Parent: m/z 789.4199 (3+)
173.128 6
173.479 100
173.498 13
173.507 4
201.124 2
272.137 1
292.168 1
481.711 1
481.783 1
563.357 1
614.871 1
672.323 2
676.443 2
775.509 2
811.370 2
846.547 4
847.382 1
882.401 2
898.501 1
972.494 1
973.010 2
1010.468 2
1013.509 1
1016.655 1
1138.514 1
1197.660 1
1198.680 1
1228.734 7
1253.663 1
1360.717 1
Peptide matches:
  YKDFGEAAQQPDGLAVLGVFLK - 90%
Chemical formula: C110H168N26O32
Intensity explained: 15%
Cleavages seen: 10 of 21
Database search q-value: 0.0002
Organism: Sus scrofa
Fragment ions:
mz,ion
292.168,b2
563.357,y5
614.871,y12++
676.443,y6
775.509,y7
811.370,b7
846.547,y8
882.401,b8
1010.468,b9
1016.655,y10
1138.514,b10
1228.734,y12

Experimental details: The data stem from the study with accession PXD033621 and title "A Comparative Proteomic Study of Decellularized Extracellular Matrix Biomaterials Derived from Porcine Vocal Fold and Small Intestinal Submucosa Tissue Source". Source species: Sus scrofa. The sample: material: vocal fold; treatment: native (not decellularized). The peptides result from digestion with trypsin. Instrument of acquisition: Orbitrap Fusion.